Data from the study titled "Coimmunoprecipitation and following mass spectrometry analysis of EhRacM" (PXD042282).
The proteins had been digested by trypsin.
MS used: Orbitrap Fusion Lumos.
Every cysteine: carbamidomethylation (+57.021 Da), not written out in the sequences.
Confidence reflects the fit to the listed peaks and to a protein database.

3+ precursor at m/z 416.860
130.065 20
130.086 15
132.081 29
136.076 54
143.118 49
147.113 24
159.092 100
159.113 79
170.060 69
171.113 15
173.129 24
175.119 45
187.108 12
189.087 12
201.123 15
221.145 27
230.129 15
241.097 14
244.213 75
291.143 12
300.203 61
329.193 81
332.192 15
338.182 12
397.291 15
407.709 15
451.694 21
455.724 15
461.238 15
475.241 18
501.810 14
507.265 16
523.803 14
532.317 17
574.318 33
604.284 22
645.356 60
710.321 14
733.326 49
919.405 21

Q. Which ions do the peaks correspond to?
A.
ion	m/z
imm(Y)	136.076
imm(W)	159.092
y1	175.119
a2	201.123
y2	338.182
y6-NH3++	451.694
y3	475.241
y4	604.284
y5	733.326
y6	919.405

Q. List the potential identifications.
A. IDTWEEHYR
How sure: 99%
Close rivals: none

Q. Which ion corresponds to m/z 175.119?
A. Peak m/z 175.119 -> y1: the last residue (R), charge 1+.

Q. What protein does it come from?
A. Glycogen debranching enzyme, putative (EHI_098360, C4LXB9), residues 129 to 137.

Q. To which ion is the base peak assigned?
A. That's imm(W) at m/z 159.092, in other words the immonium ion of tryptophan.

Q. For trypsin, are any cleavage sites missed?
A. No site was missed.